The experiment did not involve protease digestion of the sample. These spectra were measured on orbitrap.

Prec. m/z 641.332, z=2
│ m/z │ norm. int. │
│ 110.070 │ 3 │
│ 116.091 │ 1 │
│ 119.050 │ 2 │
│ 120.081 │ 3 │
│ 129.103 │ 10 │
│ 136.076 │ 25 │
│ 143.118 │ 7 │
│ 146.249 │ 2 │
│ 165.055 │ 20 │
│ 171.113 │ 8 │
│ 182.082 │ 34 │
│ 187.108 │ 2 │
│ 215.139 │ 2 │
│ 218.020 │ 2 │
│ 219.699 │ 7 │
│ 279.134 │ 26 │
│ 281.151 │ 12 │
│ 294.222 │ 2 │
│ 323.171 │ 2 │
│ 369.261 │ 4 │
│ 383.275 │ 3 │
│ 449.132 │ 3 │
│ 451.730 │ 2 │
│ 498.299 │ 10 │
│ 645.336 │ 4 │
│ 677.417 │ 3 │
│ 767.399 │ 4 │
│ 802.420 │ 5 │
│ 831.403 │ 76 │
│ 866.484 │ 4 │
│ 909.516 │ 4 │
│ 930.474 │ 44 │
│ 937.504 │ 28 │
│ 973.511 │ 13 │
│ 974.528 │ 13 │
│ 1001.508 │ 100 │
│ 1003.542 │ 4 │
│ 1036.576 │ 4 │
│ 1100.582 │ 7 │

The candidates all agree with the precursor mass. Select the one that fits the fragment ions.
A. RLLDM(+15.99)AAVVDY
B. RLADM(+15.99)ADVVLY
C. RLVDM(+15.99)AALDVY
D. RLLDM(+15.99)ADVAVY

It is D, RLLDM(+15.99)ADVAVY.

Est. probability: 99%
What each peak is:
| m/z | ion |
|---|---|
| 136.076 | Y immonium |
| 143.118 | internal VA-28 |
| 171.113 | internal VA |
| 182.082 | y1 |
| 281.151 | y2 |
| 323.171 | b5^2+ |
| 383.275 | b3 |
| 449.132 | internal DM(+15.99)AD |
| 498.299 | b4 |
| 645.336 | b5 |
| 831.403 | b7 |
| 930.474 | b8 |
| 937.504 | b9-64 |
| 973.511 | a9 |
| 1001.508 | b9 |
| 1036.576 | b10-64 |
| 1100.582 | b10 |